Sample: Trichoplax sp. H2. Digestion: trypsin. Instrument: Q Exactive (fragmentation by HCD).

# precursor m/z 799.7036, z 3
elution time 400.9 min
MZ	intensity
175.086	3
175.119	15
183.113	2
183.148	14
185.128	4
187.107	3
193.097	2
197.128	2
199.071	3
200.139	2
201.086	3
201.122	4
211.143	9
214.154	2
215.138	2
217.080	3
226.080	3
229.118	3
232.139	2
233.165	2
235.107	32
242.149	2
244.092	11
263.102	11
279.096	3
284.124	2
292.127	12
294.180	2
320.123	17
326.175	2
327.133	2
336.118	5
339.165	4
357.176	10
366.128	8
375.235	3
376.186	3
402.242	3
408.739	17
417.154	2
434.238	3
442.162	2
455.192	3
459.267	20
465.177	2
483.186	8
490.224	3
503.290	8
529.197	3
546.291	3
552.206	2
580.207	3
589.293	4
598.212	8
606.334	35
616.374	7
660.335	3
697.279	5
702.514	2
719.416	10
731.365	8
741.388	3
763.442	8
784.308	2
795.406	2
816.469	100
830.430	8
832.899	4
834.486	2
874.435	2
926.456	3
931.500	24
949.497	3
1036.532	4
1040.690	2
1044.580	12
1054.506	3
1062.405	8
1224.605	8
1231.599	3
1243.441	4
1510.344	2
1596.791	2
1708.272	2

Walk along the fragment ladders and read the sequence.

With a charge of 3+, the precursor at m/z 799.7036 amounts to 2396.089 Da as a neutral molecule.

y series, C-terminal residue first, counted from water plus a proton (19.018):
y1 175.119: +156.101 = R
y3 402.242: +227.123 = a gap (could be A + R, or L/I + N, or Q + V, in either order)
y4 459.267: +57.025 = G
y5 606.334: +147.067 = F
y6 719.416: +113.082 = L/I
y7 816.469: +97.053 = P
y8 931.500: +115.031 = D
y9 1044.580: +113.080 = L/I
From the end of the y ladder to the whole peptide (MH+): 1352.52 = a stretch of undetermined residues

b series, reading in from the N-terminus, initial value a proton (1.007):
b2 263.102: +262.095 = a gap (could be D + F, or M + M, in either order)
b3 320.123: +57.021 = G
b4 483.186: +163.063 = Y
b5 598.212: +115.026 = D
b6 697.279: +99.067 = V
b7 784.308: +87.029 = S
b9 1062.405: +278.097 = a gap (could be D + Y, or F + M, in either order)

b 1062.405 plus y 1044.580 differs from the neutral mass plus two protons by 291.12 = a gap (could be Q + Y, in either order)

Partial sequence: <262.095>GYDVS<278.097><291.12>LDPLFG<227.123>R. I and L are not distinguished.

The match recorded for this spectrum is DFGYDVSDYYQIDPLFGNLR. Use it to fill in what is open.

262.095 = DF (calculated 262.095)
278.097 = DY (calculated 278.090)
291.12 = YQ (calculated 291.122)
227.123 = NL (calculated 227.127)
Whole peptide: calculated 2396.096 Da, measured 2396.089.

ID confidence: 0.99
Peak labels: 175.119: y1, 402.242: y3, 459.267: y4, 606.334: y5, 719.416: y6, 816.469: y7, 408.739: y7^2+, 931.500: y8, 1044.580: y9, 263.102: b2, 320.123: b3, 483.186: b4, 598.212: b5, 697.279: b6, 784.308: b7, 1062.405: b9, 465.177: b4-18, 580.207: b5-18, 235.107: a2, 292.127: a3, 455.192: a4, 183.148: PL-28 internal, 187.107: VS internal, 201.122: ID-28 internal, 211.143: PL internal, 214.154: QI-28 internal, 229.118: ID internal, 242.149: QI internal, 279.096: YD internal, 327.133: YY internal, 336.118: GYD internal, 357.176: QID internal, 366.128: SDY internal, 442.162: DYY internal